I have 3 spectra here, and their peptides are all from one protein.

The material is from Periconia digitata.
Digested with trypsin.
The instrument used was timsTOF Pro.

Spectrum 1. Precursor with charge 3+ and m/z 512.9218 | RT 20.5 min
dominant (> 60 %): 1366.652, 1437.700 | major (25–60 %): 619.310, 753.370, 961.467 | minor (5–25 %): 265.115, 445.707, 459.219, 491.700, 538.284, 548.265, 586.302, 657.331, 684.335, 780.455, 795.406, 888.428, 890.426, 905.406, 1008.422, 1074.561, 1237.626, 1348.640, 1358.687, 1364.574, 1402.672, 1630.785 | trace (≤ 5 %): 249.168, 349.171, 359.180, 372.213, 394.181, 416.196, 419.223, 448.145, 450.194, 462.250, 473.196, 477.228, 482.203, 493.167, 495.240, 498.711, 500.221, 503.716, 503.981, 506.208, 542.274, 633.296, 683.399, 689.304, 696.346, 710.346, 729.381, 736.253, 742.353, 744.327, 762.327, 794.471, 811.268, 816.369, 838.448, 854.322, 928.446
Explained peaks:
y3 349.17
y4 462.25
AEYL internal 477.23
y11 2+ 619.31
y6 696.35
y13-H2O 2+ 710.35
y7 753.37
y8 890.43
y9 961.47
y10 1074.56
y11 1237.63
y12-H2O 1348.64
y12 1366.65
y13 1437.70
Peptide candidates:
- VAEYLAHGYAISDK [99%]

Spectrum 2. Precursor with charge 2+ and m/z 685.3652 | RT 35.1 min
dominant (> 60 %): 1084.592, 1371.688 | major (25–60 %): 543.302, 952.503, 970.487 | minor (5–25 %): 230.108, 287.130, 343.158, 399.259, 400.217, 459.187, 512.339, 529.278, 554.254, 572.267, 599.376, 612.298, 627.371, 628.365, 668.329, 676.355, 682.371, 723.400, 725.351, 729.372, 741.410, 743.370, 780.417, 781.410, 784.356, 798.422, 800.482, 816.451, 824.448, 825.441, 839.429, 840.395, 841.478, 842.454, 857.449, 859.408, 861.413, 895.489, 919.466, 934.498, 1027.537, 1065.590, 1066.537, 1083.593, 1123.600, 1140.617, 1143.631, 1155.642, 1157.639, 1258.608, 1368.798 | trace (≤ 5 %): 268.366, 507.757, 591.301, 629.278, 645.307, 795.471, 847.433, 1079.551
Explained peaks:
y2 230.11
y3 287.13
LDN internal 343.16
b4 399.26
y4 400.22
b5 512.34
a6 599.38
y6-NH3 612.30
b6 627.37
p-H2O 2+ 676.36
b7-H2O 723.40
y7-H2O 725.35
b7 741.41
y7 743.37
b8-H2O 824.45
b8-NH3 825.44
y8-H2O 840.40
b8 842.45
b9-H2O 952.50
b10-H2O 1065.59
y10-H2O 1066.54
b10 1083.59
b11-NH3 1123.60
b11 1140.62
Peptide candidates:
- TALLLDNTQLGPN [99%]

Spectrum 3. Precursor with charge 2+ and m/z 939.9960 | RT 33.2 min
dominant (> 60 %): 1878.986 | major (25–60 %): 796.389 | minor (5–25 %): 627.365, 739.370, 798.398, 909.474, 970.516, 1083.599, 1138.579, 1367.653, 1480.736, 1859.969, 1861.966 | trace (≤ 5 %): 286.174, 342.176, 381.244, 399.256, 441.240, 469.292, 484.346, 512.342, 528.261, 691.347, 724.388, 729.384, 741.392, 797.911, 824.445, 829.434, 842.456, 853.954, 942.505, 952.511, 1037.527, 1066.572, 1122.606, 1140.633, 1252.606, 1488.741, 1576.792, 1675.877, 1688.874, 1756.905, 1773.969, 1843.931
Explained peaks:
b3 286.17
y3 342.18
b4-H2O 381.24
b4 399.26
y4 441.24
a5 484.35
b5 512.34
b6 627.37
b7-NH3 724.39
y7 739.37
y8 796.39
b8-H2O 824.45
b16-NH3 2+ 829.43
b8 842.46
y16 2+ 853.95
y9 909.47
b9-H2O 952.51
b9 970.52
y10 1037.53
b10-NH3 1066.57
b10 1083.60
b11-H2O 1122.61
y11 1138.58
b11 1140.63
y12 1252.61
y13 1367.65
y14 1480.74
y15-NH3 1576.79
y16-H2O 1688.87
b17-NH3 1756.91
p 1878.99
Peptide candidates:
- TALLLDNTQLGPNSVHVS [99%]

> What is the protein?
RRM domain-containing protein (PDIGIT_LOCUS13774, A0A9W4XR55).

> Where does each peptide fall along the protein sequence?
TALLLDNTQLGPN (56-68), TALLLDNTQLGPNSVHVS (56-73), VAEYLAHGYAISDK (110-123).

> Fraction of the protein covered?
They account for 32 of the protein's 277 residues (12%).